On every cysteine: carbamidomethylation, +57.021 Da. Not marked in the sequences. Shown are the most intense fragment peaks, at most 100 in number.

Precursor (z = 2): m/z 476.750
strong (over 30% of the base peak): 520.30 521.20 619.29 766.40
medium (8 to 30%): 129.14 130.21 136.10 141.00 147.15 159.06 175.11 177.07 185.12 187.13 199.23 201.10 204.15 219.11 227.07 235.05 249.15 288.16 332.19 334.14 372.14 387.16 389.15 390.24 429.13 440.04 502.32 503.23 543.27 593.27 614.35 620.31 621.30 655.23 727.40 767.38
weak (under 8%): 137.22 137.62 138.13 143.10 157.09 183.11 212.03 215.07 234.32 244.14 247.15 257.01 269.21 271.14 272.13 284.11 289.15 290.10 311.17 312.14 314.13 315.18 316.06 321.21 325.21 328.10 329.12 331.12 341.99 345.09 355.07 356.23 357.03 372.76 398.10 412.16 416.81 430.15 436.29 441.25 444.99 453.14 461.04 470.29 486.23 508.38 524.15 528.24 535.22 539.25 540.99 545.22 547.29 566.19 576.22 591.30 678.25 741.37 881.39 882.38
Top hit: ADFVMTLR, 0.99
Modifications: none; Chemical formula: C42H69N11O12S; Share of listed intensity explained: 37%; Backbone bonds with an ion: 7 of 7; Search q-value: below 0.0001; From protein: Aspartate carbamoyltransferase catalytic subunit (pyrB, Q10WL4); Residues whose order the peaks leave open: none
Fragment annotation:
157.09 y1-H2O+
159.06 a2+
175.11 y1+
187.13 b2+
271.14 y2-NH3+
288.16 y2+
316.06 b3-H2O+
334.14 b3+
389.15 y3+
502.32 y4-H2O+
503.23 y4-NH3+
520.30 y4+
521.20 y4+ isotope
619.29 y5+
620.31 y5+ isotope
766.40 y6+
881.39 y7+

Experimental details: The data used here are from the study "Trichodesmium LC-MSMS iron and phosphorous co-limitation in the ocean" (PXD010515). The sample was prepared from Trichodesmium erythraeum IMS101. Enzyme: trypsin. Data acquired on Orbitrap Fusion. Fragments were measured at unit resolution, so match them within 0.5 m/z.